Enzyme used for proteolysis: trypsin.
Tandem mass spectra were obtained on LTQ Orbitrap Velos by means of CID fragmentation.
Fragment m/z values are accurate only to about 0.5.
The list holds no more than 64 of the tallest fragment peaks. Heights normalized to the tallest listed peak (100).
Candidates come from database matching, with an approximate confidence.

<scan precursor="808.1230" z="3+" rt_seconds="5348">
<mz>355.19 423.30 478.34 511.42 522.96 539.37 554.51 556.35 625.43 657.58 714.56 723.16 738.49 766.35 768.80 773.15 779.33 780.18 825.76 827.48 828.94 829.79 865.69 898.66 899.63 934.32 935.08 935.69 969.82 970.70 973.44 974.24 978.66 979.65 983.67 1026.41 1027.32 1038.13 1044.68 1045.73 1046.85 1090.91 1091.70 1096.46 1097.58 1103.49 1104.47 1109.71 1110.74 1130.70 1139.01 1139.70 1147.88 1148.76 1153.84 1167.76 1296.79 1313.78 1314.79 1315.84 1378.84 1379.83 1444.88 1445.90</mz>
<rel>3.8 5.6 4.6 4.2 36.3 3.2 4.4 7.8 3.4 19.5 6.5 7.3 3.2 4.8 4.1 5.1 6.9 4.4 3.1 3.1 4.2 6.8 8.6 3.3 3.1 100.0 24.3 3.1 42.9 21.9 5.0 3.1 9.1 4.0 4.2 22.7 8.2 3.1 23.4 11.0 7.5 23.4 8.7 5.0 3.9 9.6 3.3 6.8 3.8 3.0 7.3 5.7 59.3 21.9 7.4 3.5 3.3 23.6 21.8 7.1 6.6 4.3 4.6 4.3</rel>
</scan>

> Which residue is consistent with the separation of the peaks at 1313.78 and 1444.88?
Taking the difference yields 131.10, in agreement with methionine (M), residue mass 131.04.

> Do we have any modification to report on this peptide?
No modification to report.

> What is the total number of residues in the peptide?
Number of residues: 22.

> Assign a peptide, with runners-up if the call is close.
KNEIAPIVLMPGDPLRAEFIAK (prob. 0.99)

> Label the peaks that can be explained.
355.19 (b3-NH3+); 478.34 (y4+); 522.96 (y9++); 539.37 (b5-NH3+); 556.35 (b5+); 625.43 (a6+); 657.58 (y12++); 723.16 (y13++); 766.35 (b7+); 828.94 (y15++); 865.69 (b8+); 934.32 (y17++); 969.82 (y18++); 978.66 (b9+); 979.65 (b9+ iso1); 1026.41 (y19++); 1044.68 (y9+); 1045.73 (y9+ iso1); 1090.91 (y20++); 1103.49 (b20++); 1109.71 (b10+); 1110.74 (b10+ iso1); 1147.88 (y21++); 1296.79 (y12-NH3+); 1313.78 (y12+); 1314.79 (y12+ iso1); 1378.84 (b13+); 1379.83 (b13+ iso1); 1444.88 (y13+); 1445.90 (y13+ iso1)

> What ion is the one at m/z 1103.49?
m/z 1103.49 is due to b20++, that is, the first 20 residues (KNEIAPIVLMPGDPLRAEFI), charge 2+.